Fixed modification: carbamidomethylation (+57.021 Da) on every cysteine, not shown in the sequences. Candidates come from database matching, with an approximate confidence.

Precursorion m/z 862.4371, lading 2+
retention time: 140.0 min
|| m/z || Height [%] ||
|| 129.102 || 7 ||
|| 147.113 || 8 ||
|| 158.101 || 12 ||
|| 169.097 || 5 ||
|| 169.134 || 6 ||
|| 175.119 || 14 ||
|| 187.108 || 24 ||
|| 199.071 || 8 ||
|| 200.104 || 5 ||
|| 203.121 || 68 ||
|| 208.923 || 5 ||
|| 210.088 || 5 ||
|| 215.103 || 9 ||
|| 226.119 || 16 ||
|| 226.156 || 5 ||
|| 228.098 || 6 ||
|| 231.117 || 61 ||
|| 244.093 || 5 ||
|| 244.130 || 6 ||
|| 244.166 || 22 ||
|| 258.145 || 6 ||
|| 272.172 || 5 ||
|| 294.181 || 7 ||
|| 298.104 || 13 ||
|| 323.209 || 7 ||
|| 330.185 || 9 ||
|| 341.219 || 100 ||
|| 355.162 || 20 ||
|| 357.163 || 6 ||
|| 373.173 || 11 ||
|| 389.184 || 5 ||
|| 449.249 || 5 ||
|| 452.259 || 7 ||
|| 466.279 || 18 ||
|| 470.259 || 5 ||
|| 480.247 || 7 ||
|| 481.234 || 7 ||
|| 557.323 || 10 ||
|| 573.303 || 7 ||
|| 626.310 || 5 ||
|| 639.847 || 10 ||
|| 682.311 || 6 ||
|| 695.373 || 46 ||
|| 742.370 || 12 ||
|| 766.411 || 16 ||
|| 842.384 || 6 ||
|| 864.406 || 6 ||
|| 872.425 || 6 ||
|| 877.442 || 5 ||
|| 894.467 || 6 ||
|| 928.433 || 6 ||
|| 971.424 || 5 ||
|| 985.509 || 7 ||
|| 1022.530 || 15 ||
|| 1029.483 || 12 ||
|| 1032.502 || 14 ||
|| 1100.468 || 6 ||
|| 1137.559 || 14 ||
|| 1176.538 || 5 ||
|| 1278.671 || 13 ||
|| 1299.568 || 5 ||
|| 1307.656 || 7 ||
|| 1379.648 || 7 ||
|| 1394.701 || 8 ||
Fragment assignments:
* 147.113 = y1 +K
* 244.166 = y2 +P
* 341.219 = y3 +P
* 470.259 = y4 +E
* 695.373 = y6 +PQ
* 766.411 = y7 +A
* 894.467 = y8 +Q
* 1022.530 = y10 +GA
* 1137.559 = y11 +D
* 1307.656 = y13 +GL
* 1394.701 = y14 +S
* 231.117 = b2 +MV
* 330.185 = b3 +V
* 129.102 = y1-H2O
* 226.156 = y2-H2O
* 323.209 = y3-H2O
* 877.442 = y8-NH3
* 203.121 = a2
* 169.097 = int AP
* 187.108 = int VS
* 200.104 = int AQ
* 226.119 = int PQ
* 244.093 = int DGA
* 244.130 = int VSG
* 258.145 = int SGL
* 355.162 = int PQE
* 373.173 = int SGLD
Best match: MVVSGLDGAQAPQEPPK, probability 99%
Modified residues: none
Calculated monoisotopic mass: 1722.8611 Da
Mass error: -0.8 ppm
Matched intensity: 63%
Bonds covered: 12 of 16
From protein: Fatty acid synthase (FASN, A0ABI7YDG3)
Measured neutral mass: 1722.860 Da
Order taken from the database: M1-V2, G5-L6, G8-A9, P12-Q13

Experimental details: Sample origin: Felis catus. Sample conditions: material: brain tissue; health: healthy. The digestion used trypsin. Acquired on Q Exactive HF with HCD.